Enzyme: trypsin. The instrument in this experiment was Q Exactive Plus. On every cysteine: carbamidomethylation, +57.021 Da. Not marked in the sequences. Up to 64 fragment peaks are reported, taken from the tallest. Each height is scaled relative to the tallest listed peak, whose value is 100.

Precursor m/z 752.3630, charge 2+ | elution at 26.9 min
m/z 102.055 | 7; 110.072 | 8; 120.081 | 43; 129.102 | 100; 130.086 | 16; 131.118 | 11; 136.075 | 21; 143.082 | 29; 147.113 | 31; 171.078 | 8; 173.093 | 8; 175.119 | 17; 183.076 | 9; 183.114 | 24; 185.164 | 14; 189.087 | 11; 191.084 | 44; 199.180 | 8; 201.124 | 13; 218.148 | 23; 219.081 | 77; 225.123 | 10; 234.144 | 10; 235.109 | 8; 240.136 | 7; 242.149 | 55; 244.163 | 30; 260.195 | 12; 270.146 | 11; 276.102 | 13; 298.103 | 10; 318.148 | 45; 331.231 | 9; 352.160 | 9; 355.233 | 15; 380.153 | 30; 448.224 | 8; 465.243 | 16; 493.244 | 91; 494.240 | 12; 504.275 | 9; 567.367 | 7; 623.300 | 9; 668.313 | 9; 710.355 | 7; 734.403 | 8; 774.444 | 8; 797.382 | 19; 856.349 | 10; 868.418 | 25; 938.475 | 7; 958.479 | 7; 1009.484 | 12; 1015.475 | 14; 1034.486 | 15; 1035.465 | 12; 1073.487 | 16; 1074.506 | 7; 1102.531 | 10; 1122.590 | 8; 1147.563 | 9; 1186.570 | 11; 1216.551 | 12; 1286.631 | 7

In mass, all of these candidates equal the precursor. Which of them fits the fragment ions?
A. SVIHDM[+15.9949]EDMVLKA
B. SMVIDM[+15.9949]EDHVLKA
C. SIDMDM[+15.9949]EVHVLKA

Answer: B

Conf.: 0.99
Explained peaks: 218.148 (y2), 331.231 (y3), 567.367 (y5), 958.479 (y8), 1073.487 (y9), 1186.570 (y10), 219.081 (b2), 318.148 (b3), 201.124 (y2-NH3), 191.084 (a2), 352.160 (int DHV), 465.243 (int DHVL), 102.055 (Imm-E), 110.072 (Imm-H)